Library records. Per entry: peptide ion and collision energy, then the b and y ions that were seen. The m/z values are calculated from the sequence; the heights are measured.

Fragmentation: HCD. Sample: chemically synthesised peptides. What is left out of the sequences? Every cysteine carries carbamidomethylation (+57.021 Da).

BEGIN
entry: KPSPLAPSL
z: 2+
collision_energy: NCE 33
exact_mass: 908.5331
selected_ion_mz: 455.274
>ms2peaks
'778.45' '0.133' <b8>
'691.41' '0.014' <b7>
'684.39' '0.002' <y7>
'597.36' '0.006' <y6>
'594.36' '1.000' <b6>
'523.32' '0.124' <b5>
'410.24' '0.024' <b4>
'389.73' '0.005' <b8^2>
'387.22' '0.036' <y4>
'346.21' '0.013' <b7^2>
'316.19' '0.518' <y3>
'313.19' '0.074' <b3>
'297.68' '0.013' <b6^2>
'262.17' '0.004' <b5^2>
'226.15' '0.112' <b2>
'219.13' '0.123' <y2>
'132.10' '0.185' <y1>
END

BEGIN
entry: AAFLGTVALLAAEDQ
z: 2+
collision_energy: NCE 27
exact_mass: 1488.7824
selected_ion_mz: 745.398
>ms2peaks
'1343.72' '0.013' <b14>
'1228.69' '0.016' <b13>
'1200.65' '0.017' <y12>
'1099.65' '0.045' <b12>
'1087.56' '0.050' <y11>
'1030.54' '0.012' <y10>
'1028.61' '0.144' <b11>
'957.58' '0.171' <b10>
'929.49' '0.036' <y9>
'844.49' '0.282' <b9>
'830.43' '0.109' <y8>
'759.39' '0.119' <y7>
'731.41' '0.254' <b8>
'660.37' '0.110' <b7>
'646.30' '0.393' <y6>
'561.30' '0.089' <b6>
'533.22' '0.459' <y5>
'462.18' '0.355' <y4>
'460.26' '0.051' <b5>
'403.23' '0.103' <b4>
'391.15' '0.213' <y3>
'290.15' '0.311' <b3>
'262.10' '1.000' <y2>
'147.08' '0.655' <y1>
'143.08' '0.064' <b2>
END

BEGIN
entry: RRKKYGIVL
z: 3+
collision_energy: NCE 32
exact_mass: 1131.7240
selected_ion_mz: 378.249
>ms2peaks
'501.32' '0.414' <b8^2>
'451.79' '1.000' <b7^2>
'395.25' '0.466' <b6^2>
'231.17' '0.101' <y2>
'132.10' '0.617' <y1>
END

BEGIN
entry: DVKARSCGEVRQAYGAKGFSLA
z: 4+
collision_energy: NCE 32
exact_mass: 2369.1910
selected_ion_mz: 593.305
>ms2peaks
'874.93' '0.236' <b16^2>
'839.41' '0.074' <b15^2>
'810.90' '0.071' <b14^2>
'761.06' '0.039' <b21^3>
'752.40' '0.060' <y21^3>
'729.37' '0.050' <b13^2>
'723.36' '0.113' <b20^3>
'719.37' '1.000' <y20^3>
'694.35' '0.049' <b19^3>
'684.38' '0.132' <y13^2>
'676.67' '0.426' <y19^3>
'653.00' '0.043' <y18^3>
'645.33' '0.138' <b18^3>
'626.32' '0.081' <b17^3>
'583.62' '0.052' <b16^3>
'559.94' '0.059' <b15^3>
'551.77' '0.031' <b10^2>
'540.94' '0.027' <b14^3>
'420.22' '0.030' <b11^3>
'215.10' '0.082' <b2>
'203.14' '0.143' <y2>
END

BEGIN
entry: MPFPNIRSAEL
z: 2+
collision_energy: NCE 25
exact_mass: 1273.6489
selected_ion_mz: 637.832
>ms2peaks
'1143.62' '0.175' <y10>
'1046.56' '0.304' <y9>
'1014.52' '0.036' <b9>
'899.49' '1.000' <y8>
'856.45' '0.010' <b7>
'802.44' '0.058' <y7>
'700.35' '0.017' <b6>
'688.40' '0.020' <y6>
'587.26' '0.008' <b5>
'575.31' '0.041' <y5>
'572.31' '0.510' <y10^2>
'523.79' '0.460' <y9^2>
'507.76' '0.032' <b9^2>
'473.22' '0.012' <b4>
'450.25' '0.168' <y8^2>
'376.17' '0.500' <b3>
'261.14' '0.011' <y2>
'229.10' '0.123' <b2>
'132.10' '0.032' <y1>
END

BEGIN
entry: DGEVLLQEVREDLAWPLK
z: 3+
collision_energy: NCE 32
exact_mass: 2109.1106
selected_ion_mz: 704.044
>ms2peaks
'1355.73' '0.040' <y11>
'1226.69' '0.018' <y10>
'983.50' '0.059' <b9>
'971.52' '0.019' <y8>
'969.54' '0.073' <y16^2>
'905.02' '0.477' <y15^2>
'855.48' '1.000' <y14^2>
'842.48' '0.018' <y7>
'798.94' '0.820' <y13^2>
'755.39' '0.024' <b7>
'742.40' '0.405' <y12^2>
'727.45' '0.081' <y6>
'692.34' '0.022' <b12^2>
'678.37' '0.140' <y11^2>
'627.33' '0.041' <b6>
'614.37' '0.123' <y5>
'613.85' '0.113' <y10^2>
'564.31' '0.064' <y9^2>
'543.33' '0.142' <y4>
'514.25' '0.093' <b5>
'401.17' '0.300' <b4>
'357.25' '0.773' <y3>
'302.10' '0.989' <b3>
'260.20' '0.060' <y2>
'173.06' '0.257' <b2>
'147.11' '0.191' <y1>
END

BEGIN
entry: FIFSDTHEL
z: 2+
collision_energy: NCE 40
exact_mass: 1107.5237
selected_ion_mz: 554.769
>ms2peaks
'961.46' '0.051' <y8>
'848.39' '0.518' <b7>
'848.38' '0.518' <y7>
'701.31' '0.321' <y6>
'614.28' '0.138' <y5>
'499.25' '0.347' <y4>
'481.23' '0.096' <y8^2>
'398.20' '1.000' <y3>
'261.16' '0.412' <b2>
'132.10' '0.284' <y1>
END

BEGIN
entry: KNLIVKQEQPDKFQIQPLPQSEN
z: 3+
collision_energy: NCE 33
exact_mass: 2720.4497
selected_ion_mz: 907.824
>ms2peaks
'1293.72' '0.035' <b11>
'1178.69' '0.013' <b10>
'1081.64' '0.142' <b9>
'1074.61' '0.120' <b18^2>
'1018.07' '0.038' <b17^2>
'969.54' '0.166' <b16^2>
'953.58' '0.089' <b8>
'912.44' '0.016' <y8>
'905.51' '0.114' <b15^2>
'848.97' '0.131' <b14^2>
'824.54' '0.038' <b7>
'784.94' '0.036' <b13^2>
'784.38' '0.119' <y7>
'711.41' '0.037' <b12^2>
'696.48' '0.067' <b6>
'687.33' '0.032' <y6>
'647.36' '0.028' <b11^2>
'574.25' '1.000' <y5>
'568.38' '0.198' <b5>
'541.32' '0.014' <b9^2>
'477.29' '0.006' <b8^2>
'477.19' '0.043' <y4>
'469.31' '0.151' <b4>
'356.23' '0.117' <b3>
'349.14' '0.108' <y3>
'262.10' '0.043' <y2>
'243.15' '0.083' <b2>
'133.06' '0.279' <y1>
END